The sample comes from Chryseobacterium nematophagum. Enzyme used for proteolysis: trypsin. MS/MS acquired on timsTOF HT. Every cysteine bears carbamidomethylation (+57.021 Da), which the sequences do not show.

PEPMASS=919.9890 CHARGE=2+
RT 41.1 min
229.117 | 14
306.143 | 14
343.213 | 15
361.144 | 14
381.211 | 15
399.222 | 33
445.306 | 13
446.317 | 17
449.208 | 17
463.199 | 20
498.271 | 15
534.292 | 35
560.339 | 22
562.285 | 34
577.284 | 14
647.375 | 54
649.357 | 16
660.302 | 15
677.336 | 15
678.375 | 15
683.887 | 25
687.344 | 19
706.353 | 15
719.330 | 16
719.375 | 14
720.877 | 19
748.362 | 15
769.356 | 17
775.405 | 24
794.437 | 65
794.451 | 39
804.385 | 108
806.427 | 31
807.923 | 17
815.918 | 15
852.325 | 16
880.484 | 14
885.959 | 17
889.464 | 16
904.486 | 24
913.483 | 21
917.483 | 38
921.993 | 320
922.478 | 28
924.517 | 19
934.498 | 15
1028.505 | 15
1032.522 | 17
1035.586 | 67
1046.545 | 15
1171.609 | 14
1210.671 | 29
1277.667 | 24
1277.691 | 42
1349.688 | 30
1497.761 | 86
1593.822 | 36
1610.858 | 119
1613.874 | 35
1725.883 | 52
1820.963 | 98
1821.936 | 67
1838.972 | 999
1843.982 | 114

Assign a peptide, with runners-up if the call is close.
#1 LDLGYNQIQFSDKVAK (99%)

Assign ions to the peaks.
- y4+, 445.306
- y5+ +D, 560.339
- y6+ +S, 647.375
- y7+ +F, 794.437
- y9+ +IQ, 1035.586
- y11+ +NQ, 1277.691
- y12++ +Y, 720.877
- y13+ +G, 1497.761
- y14+ +L, 1610.858
- y15+ +D, 1725.883
- b2+ +LD, 229.117
- b4+ +LG, 399.222
- b5+ +Y, 562.285
- b7+ +NQ, 804.385
- b8+ +I, 917.483
- y8-H2O+, 904.486
- y14-NH3+, 1593.822
- b4-H2O+, 381.211
- b9-NH3+, 1028.505
- a5+, 534.292
- p+, 1838.972

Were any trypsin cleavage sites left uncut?
It contains 1, located after K13.

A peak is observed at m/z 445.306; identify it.
The ion y4+ accounts for m/z 445.306: the last 4 residues (KVAK), charge 1+.